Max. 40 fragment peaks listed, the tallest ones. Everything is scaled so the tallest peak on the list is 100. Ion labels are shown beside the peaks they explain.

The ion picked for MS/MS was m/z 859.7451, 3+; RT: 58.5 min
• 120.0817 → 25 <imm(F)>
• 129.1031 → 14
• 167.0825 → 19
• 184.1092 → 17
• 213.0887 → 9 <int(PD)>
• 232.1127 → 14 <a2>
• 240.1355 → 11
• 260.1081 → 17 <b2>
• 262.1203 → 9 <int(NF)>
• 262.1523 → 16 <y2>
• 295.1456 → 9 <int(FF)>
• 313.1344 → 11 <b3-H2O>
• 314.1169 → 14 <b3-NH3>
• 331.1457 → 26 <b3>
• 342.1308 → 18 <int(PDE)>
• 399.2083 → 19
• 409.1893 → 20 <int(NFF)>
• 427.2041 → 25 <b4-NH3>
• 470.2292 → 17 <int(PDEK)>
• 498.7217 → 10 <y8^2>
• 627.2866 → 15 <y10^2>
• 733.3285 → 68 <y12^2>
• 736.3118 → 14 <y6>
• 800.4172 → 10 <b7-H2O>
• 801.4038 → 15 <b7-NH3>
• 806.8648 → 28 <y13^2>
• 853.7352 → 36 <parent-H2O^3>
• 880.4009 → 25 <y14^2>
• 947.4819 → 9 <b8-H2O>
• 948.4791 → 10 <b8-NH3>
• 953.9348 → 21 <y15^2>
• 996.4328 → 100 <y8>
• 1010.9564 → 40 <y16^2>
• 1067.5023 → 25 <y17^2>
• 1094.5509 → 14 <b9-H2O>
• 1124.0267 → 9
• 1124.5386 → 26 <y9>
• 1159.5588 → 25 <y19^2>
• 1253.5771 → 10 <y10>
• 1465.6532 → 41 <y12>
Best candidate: QMALLNFFFPDEKPYSEEESR (confident, 99%)
Elemental formula: C117H169N27O37S
Precursor error: +9.4 ppm
Bonds covered: 13 of 20
Protein: Ectodysplasin-A (EDA, Q92838)
Observed mass: 2576.213 Da
Residues the ladder does not order: Q1-M2, P10-D11, P14-Y15, S16-E19, S20-R21

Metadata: The sample comes from Homo sapiens. Fragmentation method: HCD.